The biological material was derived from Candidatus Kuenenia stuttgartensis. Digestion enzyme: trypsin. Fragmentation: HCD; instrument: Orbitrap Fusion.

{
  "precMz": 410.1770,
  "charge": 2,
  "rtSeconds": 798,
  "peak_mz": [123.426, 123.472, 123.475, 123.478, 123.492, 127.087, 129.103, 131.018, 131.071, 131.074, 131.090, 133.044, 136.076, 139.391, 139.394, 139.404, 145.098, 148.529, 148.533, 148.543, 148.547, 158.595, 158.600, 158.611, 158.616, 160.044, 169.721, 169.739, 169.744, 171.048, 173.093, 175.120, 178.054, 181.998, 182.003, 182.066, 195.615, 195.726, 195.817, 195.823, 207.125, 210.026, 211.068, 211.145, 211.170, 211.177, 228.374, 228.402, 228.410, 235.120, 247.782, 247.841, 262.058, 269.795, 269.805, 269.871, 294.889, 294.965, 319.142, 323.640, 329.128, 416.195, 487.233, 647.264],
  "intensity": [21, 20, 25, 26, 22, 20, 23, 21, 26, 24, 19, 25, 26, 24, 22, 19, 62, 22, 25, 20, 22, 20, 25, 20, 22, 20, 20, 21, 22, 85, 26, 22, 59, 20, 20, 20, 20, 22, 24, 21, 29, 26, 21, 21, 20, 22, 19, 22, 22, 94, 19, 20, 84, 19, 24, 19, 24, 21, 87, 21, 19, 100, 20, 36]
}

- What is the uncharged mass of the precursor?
  Result 818.339 Da; calc: (m/z − 1.00728) × 2.

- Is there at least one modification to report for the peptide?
  Yes. Mods: carbamidomethylation on C3.

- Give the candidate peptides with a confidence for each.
  ATC[Carbamidomethyl]APHY
Match probability: 95%
Other contenders: none found

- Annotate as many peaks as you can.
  {"y3": 416.195, "y2": 319.142, "a2": 145.098, "y5": 647.264, "b2": 173.093, "Y immonium": 136.076, "C(cam) immonium": 133.044, "y4": 487.233}

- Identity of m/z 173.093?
  For m/z 173.093, the assignment is b2: the first 2 residues (AT), charge 1+.

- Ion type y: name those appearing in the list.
  y2, y3, y4 and y5.

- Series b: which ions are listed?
  b2.